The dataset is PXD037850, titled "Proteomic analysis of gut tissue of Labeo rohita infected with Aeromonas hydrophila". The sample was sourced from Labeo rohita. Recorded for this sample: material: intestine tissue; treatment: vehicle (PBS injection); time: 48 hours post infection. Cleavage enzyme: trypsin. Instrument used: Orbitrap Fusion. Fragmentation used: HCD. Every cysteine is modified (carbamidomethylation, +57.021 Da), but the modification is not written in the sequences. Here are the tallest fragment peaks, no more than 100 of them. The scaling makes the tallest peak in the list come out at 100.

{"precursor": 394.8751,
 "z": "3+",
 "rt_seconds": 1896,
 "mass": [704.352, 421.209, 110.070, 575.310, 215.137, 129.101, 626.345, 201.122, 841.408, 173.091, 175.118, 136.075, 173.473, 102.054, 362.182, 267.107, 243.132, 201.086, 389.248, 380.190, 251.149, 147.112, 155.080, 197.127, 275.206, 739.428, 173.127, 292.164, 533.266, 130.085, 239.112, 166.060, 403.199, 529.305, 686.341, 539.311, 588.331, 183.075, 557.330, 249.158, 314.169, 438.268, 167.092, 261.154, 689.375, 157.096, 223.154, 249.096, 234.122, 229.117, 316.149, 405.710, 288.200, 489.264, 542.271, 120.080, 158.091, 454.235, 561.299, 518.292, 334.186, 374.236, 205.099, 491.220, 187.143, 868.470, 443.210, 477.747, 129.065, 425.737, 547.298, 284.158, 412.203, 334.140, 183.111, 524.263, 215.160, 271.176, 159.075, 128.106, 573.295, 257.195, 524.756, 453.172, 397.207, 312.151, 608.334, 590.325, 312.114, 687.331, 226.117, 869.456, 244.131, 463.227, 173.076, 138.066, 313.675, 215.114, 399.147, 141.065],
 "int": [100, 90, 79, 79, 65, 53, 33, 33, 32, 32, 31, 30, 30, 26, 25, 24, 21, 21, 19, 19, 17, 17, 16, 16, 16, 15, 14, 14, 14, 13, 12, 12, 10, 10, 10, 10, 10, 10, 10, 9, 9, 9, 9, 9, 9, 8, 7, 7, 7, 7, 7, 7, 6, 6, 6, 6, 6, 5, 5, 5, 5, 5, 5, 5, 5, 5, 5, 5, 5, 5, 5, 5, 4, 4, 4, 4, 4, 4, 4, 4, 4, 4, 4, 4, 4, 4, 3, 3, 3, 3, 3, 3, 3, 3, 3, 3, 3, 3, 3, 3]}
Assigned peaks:
  175.118 y1 +R
  288.200 y2 +L
  389.248 y3 +T
  518.292 y4 +E
  575.310 y5 +G
  704.352 y6 +E
  841.408 y7 +H
  421.209 y7++
  477.747 y8++ +I
  542.271 y9++ +E
  229.117 b2 +VE
  158.091 y1-NH3
  271.176 y2-NH3
  686.341 y6-H2O
  687.331 y6-NH3
  412.203 y7-H2O++
  533.266 y9-H2O++
  201.122 a2
  362.182 EIH-H2O internal
  380.190 EIH internal
  453.172 HEGE internal
  102.054 E immonium
  110.070 H immonium
Likeliest peptide: VEIHEGETLR
Conf.: confident, 99%
Next best: none close
Modifications: none
Chemical formula: C50H83N15O18
Calculated monoisotopic mass: 1181.6041 Da
Error: -0.5 ppm
Matched intensity: 43%
Bond coverage: 9 of 9
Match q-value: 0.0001
Looks chimeric with: LEAEISTYKK (3+, m/z 394.55): y1 147.112, b2 243.132, y2 275.206, b3 314.169, y3 438.268, b4 443.210, y4 539.311, y5 626.345, y6 739.428, y7 868.470